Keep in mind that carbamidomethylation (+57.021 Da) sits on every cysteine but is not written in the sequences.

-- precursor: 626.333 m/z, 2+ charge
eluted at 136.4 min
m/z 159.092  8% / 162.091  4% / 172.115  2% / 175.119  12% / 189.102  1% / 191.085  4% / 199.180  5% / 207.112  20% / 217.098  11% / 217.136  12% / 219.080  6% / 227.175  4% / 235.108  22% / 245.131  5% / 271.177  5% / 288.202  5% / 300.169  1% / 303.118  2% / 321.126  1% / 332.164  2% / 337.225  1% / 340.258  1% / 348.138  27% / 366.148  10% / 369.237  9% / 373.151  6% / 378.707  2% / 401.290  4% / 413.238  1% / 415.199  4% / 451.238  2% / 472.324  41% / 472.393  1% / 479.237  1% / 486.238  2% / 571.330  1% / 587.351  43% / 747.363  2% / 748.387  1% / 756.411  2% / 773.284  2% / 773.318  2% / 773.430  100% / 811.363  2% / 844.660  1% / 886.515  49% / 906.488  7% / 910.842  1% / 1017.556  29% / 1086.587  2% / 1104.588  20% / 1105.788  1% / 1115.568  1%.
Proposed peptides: {"FSMLWDALLR": "99%"}
Chemical formula: C59H90N14O14S
Monoisotopic mass: 1250.6482 Da
Matched intensity: 91%
Residues the ladder does not order: none
What each peak is: 773.430 (y6+); 886.515 (y7+); 587.351 (y5+); 472.324 (y4+); 1017.556 (y8+); 348.138 (b3-H2O+); 235.108 (b2+); 1104.588 (y9+); 207.112 (a2+); 175.119 (y1+); 217.136 (internal ML-CO); 217.098 (b2-H2O+); 366.148 (b3+); 159.092 (immonium W); 219.080 (internal SM); 373.151 (internal WDA); 271.177 (y2-NH3+); 245.131 (internal ML); 288.202 (y2+); 199.180 (internal LL-CO); 227.175 (internal LL); 191.085 (internal SM-CO); 415.199 (internal LWD); 401.290 (y3+); 451.238 (a4+); 378.707 (y6-NH3++); 486.238 (internal LWDA); 756.411 (y6-NH3+); 332.164 (internal SML); 413.238 (internal DALL); 300.169 (internal LW); 479.237 (b4+)

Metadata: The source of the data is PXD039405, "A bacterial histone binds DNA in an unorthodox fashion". The sample: organism: Bdellovibrio bacteriovorus; material: cells; extract: whole cell extract; method: Q Exactive, HCD, 120 min gradient. Digestion protease: trypsin. Tandem mass spectra were obtained by HCD.